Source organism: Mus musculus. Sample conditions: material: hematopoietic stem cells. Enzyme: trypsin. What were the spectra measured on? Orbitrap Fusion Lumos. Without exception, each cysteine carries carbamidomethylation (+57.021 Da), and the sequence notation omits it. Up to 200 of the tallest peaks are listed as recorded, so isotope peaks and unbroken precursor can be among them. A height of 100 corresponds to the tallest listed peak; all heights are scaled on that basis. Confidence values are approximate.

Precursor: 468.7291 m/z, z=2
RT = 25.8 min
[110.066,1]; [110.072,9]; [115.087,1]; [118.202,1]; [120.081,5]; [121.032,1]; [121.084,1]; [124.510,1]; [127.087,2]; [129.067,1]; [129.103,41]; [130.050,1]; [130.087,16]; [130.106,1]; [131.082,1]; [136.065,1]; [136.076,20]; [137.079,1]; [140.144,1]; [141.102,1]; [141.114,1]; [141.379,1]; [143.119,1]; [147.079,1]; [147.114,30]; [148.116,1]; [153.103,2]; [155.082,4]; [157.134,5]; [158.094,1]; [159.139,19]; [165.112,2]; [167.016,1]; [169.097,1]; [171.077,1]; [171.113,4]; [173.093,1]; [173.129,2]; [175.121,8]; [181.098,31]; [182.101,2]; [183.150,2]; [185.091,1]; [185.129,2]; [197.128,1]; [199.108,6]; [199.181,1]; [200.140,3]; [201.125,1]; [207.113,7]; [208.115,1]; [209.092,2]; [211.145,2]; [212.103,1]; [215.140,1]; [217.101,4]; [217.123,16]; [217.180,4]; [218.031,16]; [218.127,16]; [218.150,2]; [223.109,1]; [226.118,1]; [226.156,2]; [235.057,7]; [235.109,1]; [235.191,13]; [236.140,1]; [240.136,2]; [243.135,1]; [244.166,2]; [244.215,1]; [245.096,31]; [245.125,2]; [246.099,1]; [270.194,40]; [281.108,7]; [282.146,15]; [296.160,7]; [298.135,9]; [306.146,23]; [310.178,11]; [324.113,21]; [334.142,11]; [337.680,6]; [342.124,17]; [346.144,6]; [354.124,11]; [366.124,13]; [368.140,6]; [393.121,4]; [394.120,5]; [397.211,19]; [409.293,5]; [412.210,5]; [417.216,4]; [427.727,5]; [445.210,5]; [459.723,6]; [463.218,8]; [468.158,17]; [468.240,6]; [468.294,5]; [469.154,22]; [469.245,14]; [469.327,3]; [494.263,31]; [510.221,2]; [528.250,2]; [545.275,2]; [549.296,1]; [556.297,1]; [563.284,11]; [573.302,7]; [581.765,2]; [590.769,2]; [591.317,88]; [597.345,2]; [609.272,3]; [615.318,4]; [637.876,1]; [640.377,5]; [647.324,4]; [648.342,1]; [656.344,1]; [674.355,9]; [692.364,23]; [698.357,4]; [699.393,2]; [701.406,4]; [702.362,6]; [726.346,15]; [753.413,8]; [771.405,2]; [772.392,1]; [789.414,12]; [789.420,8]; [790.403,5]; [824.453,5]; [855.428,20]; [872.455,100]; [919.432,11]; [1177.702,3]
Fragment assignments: y5 = 591.317 | y1-H2O = 129.103 | b2-CH4SO = 181.098 | b2 = 245.096 | y4 = 494.263 | y1 = 147.114 | y6 = 692.364 | Y immonium = 136.076 | y3 = 397.211 | y1-NH3 = 130.087 | b7-CH4SO = 726.346 | b3-CH4SO = 282.146 | y7 = 789.414 | y2 = 310.178 | b6-CH4SO = 563.284 | y6-H2O = 674.355 | y5^2 = 296.160 | y5-H2O = 573.302 | p-H2O^2 = 459.723 | b3 = 346.144 | y6-H2O^2 = 337.680 | int(PPSY) = 445.210 | a2 = 217.101 | b6-H2O = 609.272 | y7-H2O = 771.405 | b2-CH4SO 13C = 182.101 | y1-H2O 13C = 130.106 | b2 13C = 246.099 | y7-NH3 = 772.392 | y1 13C = 148.116 | Y immonium 13C = 137.079
Proposed sequence: M(ox)PTPPSYK [very high, 99%]
Chemical formula: C42H65N9O13S
Backbone bonds with an ion: 7 of 7
Protein: Transketolase (Tkt, P40142)
Protein positions: 303-310
Protein's organism: Mus musculus